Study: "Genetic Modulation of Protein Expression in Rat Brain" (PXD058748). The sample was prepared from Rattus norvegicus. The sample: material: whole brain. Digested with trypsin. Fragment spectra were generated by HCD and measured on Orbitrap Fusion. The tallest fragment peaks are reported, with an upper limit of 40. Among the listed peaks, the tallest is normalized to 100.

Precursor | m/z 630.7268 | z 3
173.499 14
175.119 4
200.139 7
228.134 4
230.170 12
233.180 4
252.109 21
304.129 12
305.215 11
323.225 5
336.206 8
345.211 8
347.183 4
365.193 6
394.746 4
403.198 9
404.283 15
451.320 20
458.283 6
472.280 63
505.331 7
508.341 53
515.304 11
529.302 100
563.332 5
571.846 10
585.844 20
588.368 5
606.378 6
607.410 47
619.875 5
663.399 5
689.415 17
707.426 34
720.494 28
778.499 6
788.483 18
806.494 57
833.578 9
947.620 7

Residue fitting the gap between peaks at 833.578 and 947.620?
Delta = 114.042; match: asparagine (N) (residue mass 114.043).

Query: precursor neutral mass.
Take the m/z, subtract 1.00728, multiply what remains by 3, and you get 1889.159 Da.

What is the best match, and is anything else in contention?
[TMTpro]-VTTTVHNIIVGK[TMTpro], confident, 99%

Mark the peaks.
y1	451.320
y2	508.341
y3	607.410
y4	720.494
y5	833.578
y6	947.620
b1	404.283
b2	505.331
b3	606.378
b4	707.426
b5	806.494
b6++	472.280
b7++	529.302
b8++	585.844
b3-H2O	588.368
b4-H2O	689.415
b5-H2O	788.483
a5	778.499
int. NI-CO	200.139
int. NI	228.134
int. HN	252.109
int. HNI	365.193
intact tag	305.215